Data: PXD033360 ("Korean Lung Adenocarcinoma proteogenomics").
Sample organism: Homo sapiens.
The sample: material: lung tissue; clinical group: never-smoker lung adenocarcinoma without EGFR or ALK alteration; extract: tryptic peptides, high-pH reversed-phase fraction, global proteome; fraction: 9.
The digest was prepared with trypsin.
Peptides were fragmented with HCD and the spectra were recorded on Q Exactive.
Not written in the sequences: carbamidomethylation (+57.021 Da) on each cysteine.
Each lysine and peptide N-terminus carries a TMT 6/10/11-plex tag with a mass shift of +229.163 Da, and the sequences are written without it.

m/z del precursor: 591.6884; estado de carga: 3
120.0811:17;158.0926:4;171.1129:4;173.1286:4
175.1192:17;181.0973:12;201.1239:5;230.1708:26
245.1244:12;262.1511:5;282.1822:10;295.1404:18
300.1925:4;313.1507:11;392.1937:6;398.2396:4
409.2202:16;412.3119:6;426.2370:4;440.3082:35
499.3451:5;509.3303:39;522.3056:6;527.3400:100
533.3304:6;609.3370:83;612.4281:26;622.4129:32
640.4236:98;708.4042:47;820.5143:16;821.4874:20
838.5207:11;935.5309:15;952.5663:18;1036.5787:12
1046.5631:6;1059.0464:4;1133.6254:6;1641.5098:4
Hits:
1. PISIPTNLVSLFSR, 0.99
PTMs: only the fixed ones
Calculated monoisotopic mass: 1772.0399 Da
Precursor mass error: +1.9 ppm
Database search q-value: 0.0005
Protein's organism: Homo sapiens
Measured neutral mass: 1772.043 Da
Ions assigned:
175.1192 y1
262.1511 y2
409.2202 y3
522.3056 y4
609.3370 y5
708.4042 y6
821.4874 y7
935.5309 y8
1036.5787 y9
1133.6254 y10
440.3082 b2
527.3400 b3
640.4236 b4
838.5207 b6
952.5663 b7
158.0926 y1-NH3
245.1244 y2-NH3
392.1937 y3-NH3
509.3303 b3-H2O
622.4129 b4-H2O
820.5143 b6-H2O
412.3119 a2
499.3451 a3
612.4281 a4
173.1286 internal-IS-CO
201.1239 internal-IS
282.1822 internal-LVS-H2O
295.1404 internal-PTN-H2O
300.1925 internal-LVS
313.1507 internal-PTN
426.2370 internal-IPTN
120.0811 imm F
230.1708 intact tag